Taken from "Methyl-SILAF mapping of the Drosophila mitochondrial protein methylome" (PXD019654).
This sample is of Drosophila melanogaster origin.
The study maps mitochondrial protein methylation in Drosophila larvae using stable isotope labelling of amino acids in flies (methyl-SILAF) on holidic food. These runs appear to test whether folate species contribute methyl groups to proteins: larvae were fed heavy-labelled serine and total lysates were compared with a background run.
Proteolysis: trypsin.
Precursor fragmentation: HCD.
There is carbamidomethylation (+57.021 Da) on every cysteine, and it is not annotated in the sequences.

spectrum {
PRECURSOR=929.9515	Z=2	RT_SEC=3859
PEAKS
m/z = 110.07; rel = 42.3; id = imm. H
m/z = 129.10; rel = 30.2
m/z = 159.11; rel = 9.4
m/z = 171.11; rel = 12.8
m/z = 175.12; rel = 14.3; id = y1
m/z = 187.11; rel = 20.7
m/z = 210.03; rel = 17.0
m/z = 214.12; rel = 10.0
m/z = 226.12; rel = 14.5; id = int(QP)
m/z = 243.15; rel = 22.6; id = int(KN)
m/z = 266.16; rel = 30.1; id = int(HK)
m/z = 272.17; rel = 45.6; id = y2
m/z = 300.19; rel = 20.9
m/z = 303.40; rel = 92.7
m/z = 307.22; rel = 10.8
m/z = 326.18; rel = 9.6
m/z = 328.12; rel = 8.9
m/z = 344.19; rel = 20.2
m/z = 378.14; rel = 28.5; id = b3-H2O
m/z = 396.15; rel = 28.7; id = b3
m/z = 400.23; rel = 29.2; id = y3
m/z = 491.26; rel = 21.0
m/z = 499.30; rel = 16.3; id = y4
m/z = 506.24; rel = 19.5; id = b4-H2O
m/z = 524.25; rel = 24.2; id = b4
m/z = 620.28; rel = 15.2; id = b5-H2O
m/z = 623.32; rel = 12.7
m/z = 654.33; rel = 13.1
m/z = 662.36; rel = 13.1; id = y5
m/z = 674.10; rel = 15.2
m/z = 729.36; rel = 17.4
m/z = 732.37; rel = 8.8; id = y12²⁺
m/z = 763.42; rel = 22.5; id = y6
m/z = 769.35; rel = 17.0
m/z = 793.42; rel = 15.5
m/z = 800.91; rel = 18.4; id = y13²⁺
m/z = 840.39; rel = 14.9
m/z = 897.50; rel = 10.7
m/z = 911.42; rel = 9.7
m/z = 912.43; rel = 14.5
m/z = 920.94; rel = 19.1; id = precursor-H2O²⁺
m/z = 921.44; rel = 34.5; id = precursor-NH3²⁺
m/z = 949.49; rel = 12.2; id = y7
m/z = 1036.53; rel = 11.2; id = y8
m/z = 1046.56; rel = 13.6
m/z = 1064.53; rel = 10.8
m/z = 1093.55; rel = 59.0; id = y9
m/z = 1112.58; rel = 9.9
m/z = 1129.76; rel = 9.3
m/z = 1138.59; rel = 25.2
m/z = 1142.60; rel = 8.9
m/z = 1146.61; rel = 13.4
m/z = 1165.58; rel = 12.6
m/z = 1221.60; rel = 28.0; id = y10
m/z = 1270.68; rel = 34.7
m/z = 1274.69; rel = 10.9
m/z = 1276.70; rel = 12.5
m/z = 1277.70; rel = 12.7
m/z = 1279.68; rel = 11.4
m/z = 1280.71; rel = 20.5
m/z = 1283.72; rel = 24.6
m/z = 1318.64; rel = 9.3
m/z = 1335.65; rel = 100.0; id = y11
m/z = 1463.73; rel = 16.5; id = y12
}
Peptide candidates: {"EEHKNQGSWTYVQPR": "very strong, 99%"}
Modifications: none
Molecular formula: C81H119N25O26
Matched intensity: 50%
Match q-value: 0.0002
Stretches of unproven order: none